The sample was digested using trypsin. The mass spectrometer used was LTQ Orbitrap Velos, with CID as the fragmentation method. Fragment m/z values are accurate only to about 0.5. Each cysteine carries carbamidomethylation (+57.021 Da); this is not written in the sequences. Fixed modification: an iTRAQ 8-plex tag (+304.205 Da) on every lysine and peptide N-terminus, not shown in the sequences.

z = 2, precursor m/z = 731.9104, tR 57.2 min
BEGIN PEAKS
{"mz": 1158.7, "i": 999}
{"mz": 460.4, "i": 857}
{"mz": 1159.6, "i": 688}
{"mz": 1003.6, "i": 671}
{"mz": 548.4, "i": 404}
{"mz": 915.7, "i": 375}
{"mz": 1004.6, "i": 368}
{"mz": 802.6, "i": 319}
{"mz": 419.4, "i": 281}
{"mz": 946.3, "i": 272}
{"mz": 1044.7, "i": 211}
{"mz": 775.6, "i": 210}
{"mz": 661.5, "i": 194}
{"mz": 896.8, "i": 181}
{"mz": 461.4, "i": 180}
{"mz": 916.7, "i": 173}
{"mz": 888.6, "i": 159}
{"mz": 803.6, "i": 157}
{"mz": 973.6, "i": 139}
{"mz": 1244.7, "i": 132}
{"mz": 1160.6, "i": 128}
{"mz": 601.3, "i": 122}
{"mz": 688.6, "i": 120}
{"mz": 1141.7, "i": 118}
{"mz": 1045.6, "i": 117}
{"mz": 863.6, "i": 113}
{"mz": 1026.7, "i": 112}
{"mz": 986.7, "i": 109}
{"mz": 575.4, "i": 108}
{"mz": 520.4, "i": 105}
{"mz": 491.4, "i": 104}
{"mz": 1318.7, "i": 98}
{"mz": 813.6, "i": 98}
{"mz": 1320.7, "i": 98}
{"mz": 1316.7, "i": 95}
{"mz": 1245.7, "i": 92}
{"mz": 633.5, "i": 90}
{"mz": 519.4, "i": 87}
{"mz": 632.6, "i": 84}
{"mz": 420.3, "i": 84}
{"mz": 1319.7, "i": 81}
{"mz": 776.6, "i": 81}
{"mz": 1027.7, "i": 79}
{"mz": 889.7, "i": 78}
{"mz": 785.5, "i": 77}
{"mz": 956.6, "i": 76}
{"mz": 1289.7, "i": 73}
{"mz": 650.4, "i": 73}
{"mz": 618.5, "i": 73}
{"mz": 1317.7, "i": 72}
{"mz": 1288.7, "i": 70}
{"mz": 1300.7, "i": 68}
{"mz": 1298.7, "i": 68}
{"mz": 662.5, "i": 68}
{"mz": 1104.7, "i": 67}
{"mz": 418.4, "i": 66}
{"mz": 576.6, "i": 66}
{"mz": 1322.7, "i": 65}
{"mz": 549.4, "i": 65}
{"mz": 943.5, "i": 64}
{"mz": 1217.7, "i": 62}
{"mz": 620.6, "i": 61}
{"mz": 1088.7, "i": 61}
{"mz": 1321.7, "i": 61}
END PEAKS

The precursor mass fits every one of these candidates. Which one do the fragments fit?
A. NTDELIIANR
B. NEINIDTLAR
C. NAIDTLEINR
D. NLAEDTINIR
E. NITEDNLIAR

NEINIDTLAR, candidate B.

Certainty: 99%
Marked peaks: {"460.4": "y(4)", "575.4": "y(5)", "688.6": "y(6)", "802.6": "y(7)", "915.7": "y(8)", "1044.7": "y(9)", "419.4": "b(1)", "548.4": "b(2)", "661.5": "b(3)", "775.6": "b(4)", "888.6": "b(5)", "1003.6": "b(6)", "1104.7": "b(7)", "1217.7": "b(8)", "1288.7": "b(9)", "785.5": "y(7)-NH3", "1026.7": "y(9)-H2O", "986.7": "b(6)-NH3", "520.4": "a(2)", "633.5": "a(3)", "420.3": "b(1) iso1", "461.4": "y(4) iso1", "549.4": "b(2) iso1", "662.5": "b(3) iso1", "776.6": "b(4) iso1", "803.6": "y(7) iso1", "889.7": "b(5) iso1", "916.7": "y(8) iso1", "1004.6": "b(6) iso1", "1045.6": "y(9) iso1"}